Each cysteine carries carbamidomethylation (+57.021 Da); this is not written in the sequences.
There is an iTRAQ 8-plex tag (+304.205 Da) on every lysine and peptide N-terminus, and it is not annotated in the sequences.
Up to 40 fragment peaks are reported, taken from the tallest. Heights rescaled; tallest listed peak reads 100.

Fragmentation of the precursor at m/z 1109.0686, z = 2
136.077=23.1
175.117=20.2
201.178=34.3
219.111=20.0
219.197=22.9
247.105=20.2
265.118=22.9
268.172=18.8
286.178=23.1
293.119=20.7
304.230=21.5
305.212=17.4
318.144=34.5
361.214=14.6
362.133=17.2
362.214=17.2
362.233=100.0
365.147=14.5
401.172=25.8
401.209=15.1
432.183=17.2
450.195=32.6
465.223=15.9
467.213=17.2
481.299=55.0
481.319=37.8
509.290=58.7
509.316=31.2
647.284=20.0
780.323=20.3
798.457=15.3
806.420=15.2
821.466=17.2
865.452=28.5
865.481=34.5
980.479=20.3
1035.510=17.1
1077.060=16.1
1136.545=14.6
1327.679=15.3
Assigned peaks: b1 362.233, a2 481.299, PGY internal 318.144, y7 865.481, y3-NH3 450.195, imm. Y 136.077, LAT internal 286.178, y1 175.117, whole tag 305.212, b7 1136.545
Peptide call: GFPGYM(ox)YTDLATIYER
Certainty: 85%
Alternative assignments: n/a
Calculated mass: 2216.0767 Da
Share of listed intensity explained: 35%
Stretches of unproven order: F2-Y7, T8-D9, L10-E15

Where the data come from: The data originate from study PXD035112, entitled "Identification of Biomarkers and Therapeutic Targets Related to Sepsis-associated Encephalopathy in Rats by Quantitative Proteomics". Species: Rattus norvegicus. Experimental condition: strain: Sprague-Dawley; material: whole brain tissue; time: 24 h after surgery; mixed groups: cecal ligation and puncture sepsis and sham surgery. Enzyme used for proteolysis: trypsin. Note that the instrument was TripleTOF 5600.